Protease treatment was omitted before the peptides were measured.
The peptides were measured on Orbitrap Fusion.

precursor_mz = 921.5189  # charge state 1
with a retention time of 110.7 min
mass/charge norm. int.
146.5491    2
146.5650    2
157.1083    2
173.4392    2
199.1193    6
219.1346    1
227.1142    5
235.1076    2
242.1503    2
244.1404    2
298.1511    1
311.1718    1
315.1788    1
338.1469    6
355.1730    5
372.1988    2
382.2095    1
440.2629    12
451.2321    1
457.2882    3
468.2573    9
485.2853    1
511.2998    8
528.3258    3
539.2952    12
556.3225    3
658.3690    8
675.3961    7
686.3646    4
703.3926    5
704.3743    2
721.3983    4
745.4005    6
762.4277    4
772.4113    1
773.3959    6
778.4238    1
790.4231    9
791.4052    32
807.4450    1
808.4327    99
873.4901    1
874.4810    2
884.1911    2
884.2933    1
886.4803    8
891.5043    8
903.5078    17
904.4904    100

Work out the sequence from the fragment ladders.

Precursor: m/z 921.5189; charge: 1+; neutral mass: 920.512 Da.

b fragments, read from the N-terminus, starting with one proton (1.007):
b2 244.1404: +243.1331 = a gap, perhaps D + K, or R + S
b3 315.1788: +71.0384 = A
b4 372.1988: +57.0200 = G
b5 485.2853: +113.0865 = L/I
b6 556.3225: +71.0372 = A
b7 703.3926: +147.0701 = F
b8 790.4231: +87.0305 = S
The gap from the last b ion to the whole peptide (MH+, less water) is 113.09, which corresponds to L/I

Together the steps give [gap 243.1331]AGLAFSL, with each open stretch written as its mass. Read L as L or I.

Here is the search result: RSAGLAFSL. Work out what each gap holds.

The gap of 243.1331 is RS, calculated 243.133.
The whole peptide comes to 920.508 Da, against 920.512 measured.

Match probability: 0.98
Peaks accounted for:
m/z 219.1346: y2
m/z 235.1076: int. FS
m/z 242.1503: int. AGL
m/z 244.1404: b2
m/z 315.1788: b3
m/z 355.1730: b4-NH3
m/z 372.1988: b4
m/z 457.2882: a5
m/z 468.2573: b5-NH3
m/z 485.2853: b5
m/z 528.3258: a6
m/z 539.2952: b6-NH3
m/z 556.3225: b6
m/z 675.3961: a7
m/z 686.3646: b7-NH3
m/z 703.3926: b7
m/z 762.4277: a8
m/z 772.4113: b8-H2O
m/z 773.3959: b8-NH3
m/z 790.4231: b8
m/z 903.5078: prec-H2O
m/z 904.4904: prec-NH3